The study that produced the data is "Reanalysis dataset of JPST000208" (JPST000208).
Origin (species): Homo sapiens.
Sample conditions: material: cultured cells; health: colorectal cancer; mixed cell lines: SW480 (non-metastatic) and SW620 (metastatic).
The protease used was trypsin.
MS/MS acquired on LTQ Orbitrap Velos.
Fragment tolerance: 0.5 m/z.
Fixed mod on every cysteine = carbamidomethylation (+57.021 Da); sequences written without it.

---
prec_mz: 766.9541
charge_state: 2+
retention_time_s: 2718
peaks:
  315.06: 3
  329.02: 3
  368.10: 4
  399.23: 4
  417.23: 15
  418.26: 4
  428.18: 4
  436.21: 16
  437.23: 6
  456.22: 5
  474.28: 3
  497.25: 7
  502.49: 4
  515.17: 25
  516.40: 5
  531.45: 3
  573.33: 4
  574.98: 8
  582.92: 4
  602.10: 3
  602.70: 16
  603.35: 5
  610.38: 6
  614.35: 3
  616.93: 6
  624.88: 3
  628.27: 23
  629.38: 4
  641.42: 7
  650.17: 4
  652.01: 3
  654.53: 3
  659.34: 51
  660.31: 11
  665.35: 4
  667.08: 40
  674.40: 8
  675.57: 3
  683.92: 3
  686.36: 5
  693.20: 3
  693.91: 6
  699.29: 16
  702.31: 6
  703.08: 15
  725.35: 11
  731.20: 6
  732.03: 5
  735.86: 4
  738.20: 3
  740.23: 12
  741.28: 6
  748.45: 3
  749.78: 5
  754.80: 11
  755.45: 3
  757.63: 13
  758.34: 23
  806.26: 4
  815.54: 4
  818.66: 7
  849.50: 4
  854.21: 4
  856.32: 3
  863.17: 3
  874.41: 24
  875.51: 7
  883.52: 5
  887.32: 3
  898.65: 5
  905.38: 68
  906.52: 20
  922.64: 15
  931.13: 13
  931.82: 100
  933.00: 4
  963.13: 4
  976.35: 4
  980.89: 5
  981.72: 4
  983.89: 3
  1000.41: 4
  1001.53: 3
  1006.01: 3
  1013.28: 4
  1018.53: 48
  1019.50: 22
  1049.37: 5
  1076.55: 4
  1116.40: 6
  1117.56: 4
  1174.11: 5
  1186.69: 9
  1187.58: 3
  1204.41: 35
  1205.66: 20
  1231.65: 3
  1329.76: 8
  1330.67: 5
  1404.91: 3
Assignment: SLKWIFVGGKGGVGK
Estimated confidence: near certain
Lower-ranked matches: none in contention
Calculated monoisotopic mass: 1531.8875 Da; Precursor error: +4.0 ppm; Protein's organism: Homo sapiens; Observed mass: 1531.894 Da
Identified fragments:
329.02 b3
399.23 y5-H2O
417.23 y5
418.26 y5 isotope
497.25 b4-H2O
515.17 b4
602.70 y12²⁺
628.27 b5
629.38 b5 isotope
659.34 y8
660.31 y8 isotope
667.08 y13²⁺
757.63 prec-H2O²⁺
758.34 y9 or b6-NH3
856.32 b7-H2O
874.41 b7
875.51 b7 isotope
905.38 y10
906.52 y10 isotope
1018.53 y11
1019.50 y11 isotope
1204.41 y12
1329.76 b13
1330.67 b13 isotope